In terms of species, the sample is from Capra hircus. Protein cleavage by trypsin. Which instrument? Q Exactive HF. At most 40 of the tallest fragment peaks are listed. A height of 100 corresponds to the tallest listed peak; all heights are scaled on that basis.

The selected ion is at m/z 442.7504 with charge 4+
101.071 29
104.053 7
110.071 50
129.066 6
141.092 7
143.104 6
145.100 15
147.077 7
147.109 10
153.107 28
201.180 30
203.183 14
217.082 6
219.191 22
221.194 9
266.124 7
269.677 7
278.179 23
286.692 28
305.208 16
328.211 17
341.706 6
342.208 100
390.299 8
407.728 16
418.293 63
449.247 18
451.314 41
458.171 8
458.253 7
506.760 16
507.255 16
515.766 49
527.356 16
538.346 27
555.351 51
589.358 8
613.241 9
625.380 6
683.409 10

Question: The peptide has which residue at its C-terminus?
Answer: Lysine, K.

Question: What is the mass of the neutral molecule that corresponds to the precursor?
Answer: 1766.972 Da [(m/z − 1.00728) × 4].

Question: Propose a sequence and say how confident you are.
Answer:
1. (itraq8)-LHQMTDLSSK(itraq8) | confident

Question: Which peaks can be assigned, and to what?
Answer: [(101.071, "Imm-Q"), (104.053, "Imm-M"), (110.071, "Imm-H"), (217.082, "int. TD"), (266.124, "int. HQ"), (269.677, "y2++"), (278.179, "b2++"), (305.208, "intact tag"), (342.208, "b3++"), (390.299, "a1"), (407.728, "b4++"), (418.293, "b1"), (449.247, "b5-H2O++"), (451.314, "y1"), (458.253, "b5++"), (506.760, "b6-H2O++"), (507.255, "b6-NH3++"), (515.766, "b6++"), (527.356, "a2"), (538.346, "y2"), (555.351, "b2"), (625.380, "y3"), (683.409, "b3")]

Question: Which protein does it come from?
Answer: Heat shock 70 kDa protein 12A (HSPA12A, A0A452DNU9), residues 268 to 277 (shared; other genes: 1).